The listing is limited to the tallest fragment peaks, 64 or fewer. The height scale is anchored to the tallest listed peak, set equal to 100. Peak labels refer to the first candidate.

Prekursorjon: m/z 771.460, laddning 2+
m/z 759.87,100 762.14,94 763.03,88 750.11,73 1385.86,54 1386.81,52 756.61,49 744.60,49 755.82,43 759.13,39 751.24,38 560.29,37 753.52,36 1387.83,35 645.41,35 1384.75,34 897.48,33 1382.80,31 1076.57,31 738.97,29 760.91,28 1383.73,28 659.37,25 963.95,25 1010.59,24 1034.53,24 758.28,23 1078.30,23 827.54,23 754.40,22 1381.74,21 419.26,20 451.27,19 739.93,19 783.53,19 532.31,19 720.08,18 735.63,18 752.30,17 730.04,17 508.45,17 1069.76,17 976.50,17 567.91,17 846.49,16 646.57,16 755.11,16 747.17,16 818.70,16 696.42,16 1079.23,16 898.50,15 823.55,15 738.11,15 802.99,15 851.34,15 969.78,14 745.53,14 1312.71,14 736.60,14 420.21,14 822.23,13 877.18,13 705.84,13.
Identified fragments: 451.27 is y1; 508.45 is y2; 696.42 is y4; 783.53 is y5; 897.48 is y6; 1010.59 is y7; 419.26 is b1; 532.31 is b2; 645.41 is b3; 846.49 is b5; 1034.53 is b7; 762.14 is prec-H2O++; 646.57 is b3 isotope; 898.50 is y6 isotope
Suggested sequence: (+304.21)-NLLNSSTGK(+304.21)
Conf.: 99%
Mods: a TMTpro tag on the N-terminus and a TMTpro tag on K9 | Elemental formula: C54[13C]14H118N14[15N]4O21 | Protein match: Lysine-specific demethylase 3A (KDM3A, Q9Y4C1) | Position in protein: 887-895 | Taxon: Homo sapiens | Observed mass: 1540.905 Da | Order not fixed by the main ion series: S6-T7

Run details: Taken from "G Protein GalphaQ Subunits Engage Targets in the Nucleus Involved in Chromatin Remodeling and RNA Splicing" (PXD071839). Organism of origin: Homo sapiens. Sample details: strain: HEK293A; material: cells; extract: streptavidin pulldown of biotinylated proteins; multiplexed conditions: Galphaq(Q209L)-TurboID, Galphaq(wild type)-TurboID, TurboID-CaaX control. Proteins were cut into peptides with trypsin. The instrument was Orbitrap Fusion, and the fragmentation method was CID. Fragment tolerance: 0.5 m/z.